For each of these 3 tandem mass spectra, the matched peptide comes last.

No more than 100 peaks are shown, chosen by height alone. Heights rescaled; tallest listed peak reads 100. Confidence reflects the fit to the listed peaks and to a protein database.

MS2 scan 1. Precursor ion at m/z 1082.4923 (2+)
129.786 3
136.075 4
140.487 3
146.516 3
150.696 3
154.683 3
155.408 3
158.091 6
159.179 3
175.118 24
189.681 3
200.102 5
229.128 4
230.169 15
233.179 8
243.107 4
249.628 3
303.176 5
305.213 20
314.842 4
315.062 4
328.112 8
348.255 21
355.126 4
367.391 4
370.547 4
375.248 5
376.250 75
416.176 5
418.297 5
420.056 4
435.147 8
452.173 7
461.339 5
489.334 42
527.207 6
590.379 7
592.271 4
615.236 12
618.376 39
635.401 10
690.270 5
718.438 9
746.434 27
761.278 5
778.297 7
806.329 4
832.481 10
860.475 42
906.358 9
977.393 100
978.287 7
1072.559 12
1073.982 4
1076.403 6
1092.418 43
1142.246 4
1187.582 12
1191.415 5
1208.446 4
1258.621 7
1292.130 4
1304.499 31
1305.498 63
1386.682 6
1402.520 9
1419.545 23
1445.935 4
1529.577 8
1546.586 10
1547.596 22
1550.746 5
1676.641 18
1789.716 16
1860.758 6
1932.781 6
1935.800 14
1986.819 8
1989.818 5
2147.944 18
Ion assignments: {"175.118": "y1", "303.176": "y2", "452.173": "y3", "615.236": "y4", "778.297": "y5", "906.358": "y6", "977.393": "y7", "1092.418": "y8", "1304.499": "y10", "1546.586": "y12", "376.250": "b1", "489.334": "b2", "618.376": "b3", "746.434": "b4", "860.475": "b5", "1072.559": "b7", "1187.582": "b8", "1258.621": "b9", "1386.682": "b10", "158.091": "y1-NH3", "435.147": "y3-NH3", "761.278": "y5-NH3", "1529.577": "y12-NH3", "348.255": "a1", "461.339": "a2", "590.379": "a3", "718.438": "a4", "832.481": "a5", "1073.982": "precursor-NH3 2+", "200.102": "internal-AQ", "243.107": "internal-QN", "328.112": "internal-PDD", "527.207": "internal-PDDAQ", "690.270": "internal-PDDAQY", "136.075": "imm Y", "305.213": "intact tag"}
Candidate: [+304.2071]-ALEQNPDDAQYYC[+45.9877]QR
P(correct): 90%

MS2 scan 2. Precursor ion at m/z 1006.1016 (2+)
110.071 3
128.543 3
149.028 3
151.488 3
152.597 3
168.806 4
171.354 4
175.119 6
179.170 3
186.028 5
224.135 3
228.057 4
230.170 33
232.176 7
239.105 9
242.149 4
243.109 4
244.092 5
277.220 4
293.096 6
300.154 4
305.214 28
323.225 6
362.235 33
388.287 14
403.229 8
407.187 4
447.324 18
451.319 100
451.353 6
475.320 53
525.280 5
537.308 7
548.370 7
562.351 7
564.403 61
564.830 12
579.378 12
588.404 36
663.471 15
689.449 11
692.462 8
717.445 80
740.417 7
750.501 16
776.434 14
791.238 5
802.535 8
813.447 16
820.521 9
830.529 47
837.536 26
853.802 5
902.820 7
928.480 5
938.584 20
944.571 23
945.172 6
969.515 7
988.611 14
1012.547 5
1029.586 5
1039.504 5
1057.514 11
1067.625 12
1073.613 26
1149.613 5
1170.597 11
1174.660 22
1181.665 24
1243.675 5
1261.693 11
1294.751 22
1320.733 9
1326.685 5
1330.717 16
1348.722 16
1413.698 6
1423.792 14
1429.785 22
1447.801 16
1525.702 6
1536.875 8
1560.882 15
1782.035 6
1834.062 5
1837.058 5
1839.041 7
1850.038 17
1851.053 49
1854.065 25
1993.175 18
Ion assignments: {"451.319": "y1", "564.403": "y2", "663.471": "y3", "750.501": "y4", "837.536": "y5", "938.584": "y6", "1067.625": "y7", "1181.665": "y8", "1294.751": "y9", "1423.792": "y10", "1536.875": "y11", "362.235": "b1", "475.320": "b2", "588.404": "b3", "717.445": "b4", "830.529": "b5", "944.571": "b6", "1073.613": "b7", "1174.660": "b8", "1261.693": "b9", "1348.722": "b10", "1447.801": "b11", "1560.882": "b12", "1243.675": "b9-H2O", "1330.717": "b10-H2O", "1429.785": "b11-H2O", "447.324": "a2", "689.449": "a4", "802.535": "a5", "1320.733": "a10", "244.092": "internal-NE", "305.214": "intact tag"}
Candidate: (+304.21)-GILEINETSSVLK(+304.21)
P(correct): 99%

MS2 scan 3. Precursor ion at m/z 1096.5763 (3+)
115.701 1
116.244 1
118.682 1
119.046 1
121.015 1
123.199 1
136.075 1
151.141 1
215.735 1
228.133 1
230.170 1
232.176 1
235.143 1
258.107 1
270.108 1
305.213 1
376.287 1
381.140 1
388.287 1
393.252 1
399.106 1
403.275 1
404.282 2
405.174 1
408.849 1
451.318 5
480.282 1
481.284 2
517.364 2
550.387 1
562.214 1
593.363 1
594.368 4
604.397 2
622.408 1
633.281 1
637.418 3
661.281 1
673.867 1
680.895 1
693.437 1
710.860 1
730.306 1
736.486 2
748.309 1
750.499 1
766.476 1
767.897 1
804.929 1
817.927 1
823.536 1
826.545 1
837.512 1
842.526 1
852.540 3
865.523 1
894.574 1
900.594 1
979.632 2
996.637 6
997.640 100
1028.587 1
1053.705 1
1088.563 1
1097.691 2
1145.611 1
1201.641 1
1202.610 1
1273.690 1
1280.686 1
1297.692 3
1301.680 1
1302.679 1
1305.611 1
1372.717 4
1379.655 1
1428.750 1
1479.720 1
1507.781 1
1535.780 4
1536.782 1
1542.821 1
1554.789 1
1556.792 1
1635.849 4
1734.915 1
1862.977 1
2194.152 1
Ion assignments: {"451.318": "y1", "550.387": "y2", "637.418": "y3", "736.486": "y4", "865.523": "y5", "1028.587": "y6", "1297.692": "y9", "1554.789": "y11", "852.540": "b2", "1202.610": "b6", "1301.680": "b7", "1372.717": "b8", "1535.780": "b9", "817.927": "b10 2+", "1635.849": "y12-H2O", "1734.915": "y13-H2O", "1273.690": "a7", "1507.781": "a9", "228.133": "internal-GVA", "270.108": "internal-PGD", "562.214": "internal-PGDYE", "661.281": "internal-PGDYEV", "136.075": "imm Y", "305.213": "intact tag", "1302.679": "b7 M+1", "1536.782": "b9 M+1"}
Candidate: [+304.2071]-K[+304.2071]DGSC[+45.9877]GVAYVVQEPGDYEVSVK[+304.2071]
P(correct): 90%

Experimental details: Sample origin: Mus musculus. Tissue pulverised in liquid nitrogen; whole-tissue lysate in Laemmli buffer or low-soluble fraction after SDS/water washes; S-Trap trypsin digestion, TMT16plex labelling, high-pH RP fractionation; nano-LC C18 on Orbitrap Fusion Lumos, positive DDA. Sample conditions: strain: C57BL/6J; genotype: wild type; mixed in run: ages 6, 15, 24 and 30 months. Digested with trypsin. Mass spectrometer: Orbitrap Fusion Lumos.